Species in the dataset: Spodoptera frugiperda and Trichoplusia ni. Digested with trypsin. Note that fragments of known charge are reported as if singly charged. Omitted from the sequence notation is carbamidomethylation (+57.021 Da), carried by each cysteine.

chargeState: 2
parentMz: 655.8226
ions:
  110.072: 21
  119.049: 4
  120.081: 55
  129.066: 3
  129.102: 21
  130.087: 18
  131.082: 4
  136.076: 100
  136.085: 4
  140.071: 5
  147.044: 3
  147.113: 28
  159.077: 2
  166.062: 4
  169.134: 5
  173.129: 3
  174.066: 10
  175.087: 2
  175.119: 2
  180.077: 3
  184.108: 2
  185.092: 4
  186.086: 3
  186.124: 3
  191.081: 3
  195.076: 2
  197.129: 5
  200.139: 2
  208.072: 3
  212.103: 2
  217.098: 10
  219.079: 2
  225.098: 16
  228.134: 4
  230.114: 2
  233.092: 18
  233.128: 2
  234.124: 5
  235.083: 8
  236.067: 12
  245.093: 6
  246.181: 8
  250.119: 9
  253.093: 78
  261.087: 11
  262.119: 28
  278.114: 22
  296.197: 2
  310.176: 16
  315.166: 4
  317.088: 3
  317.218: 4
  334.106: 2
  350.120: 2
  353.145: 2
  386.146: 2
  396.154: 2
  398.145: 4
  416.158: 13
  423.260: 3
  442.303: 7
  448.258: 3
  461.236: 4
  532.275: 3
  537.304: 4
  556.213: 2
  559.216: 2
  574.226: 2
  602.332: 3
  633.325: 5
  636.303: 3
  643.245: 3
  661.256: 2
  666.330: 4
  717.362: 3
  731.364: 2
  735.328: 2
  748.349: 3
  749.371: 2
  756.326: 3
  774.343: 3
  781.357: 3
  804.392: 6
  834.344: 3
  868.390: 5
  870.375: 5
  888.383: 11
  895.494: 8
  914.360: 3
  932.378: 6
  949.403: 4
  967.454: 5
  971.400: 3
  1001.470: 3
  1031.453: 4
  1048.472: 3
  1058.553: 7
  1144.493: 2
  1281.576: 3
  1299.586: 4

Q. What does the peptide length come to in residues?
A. 11 residues in total.

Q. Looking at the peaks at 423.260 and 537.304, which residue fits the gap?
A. Delta = 114.044; match: asparagine (N) (residue mass 114.043).

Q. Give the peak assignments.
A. 110.07 immonium H; 129.10 y1-H2O+; 130.09 y1-NH3+; 131.08 internal-GT-CO; 136.08 immonium Y; 147.11 y1+; 159.08 internal-GT; 200.14 internal-LN-CO; 225.10 a2+; 228.13 internal-LN; 235.08 b2-H2O+; 253.09 b2+; 310.18 y2+; 315.17 internal-SLN; 398.15 b3-H2O+; 416.16 b3+; 423.26 y3+; 537.30 y4+; 556.21 b5-H2O+; 574.23 b5+; 643.25 b6-H2O+; 661.26 b6+; 756.33 b7-H2O+; 774.34 b7+; 870.38 b8-H2O+; 888.38 b8+; 895.49 y8+; 1001.47 b9+; 1058.55 y9+

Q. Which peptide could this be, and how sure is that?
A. DHYGTSLNIYK - 0.99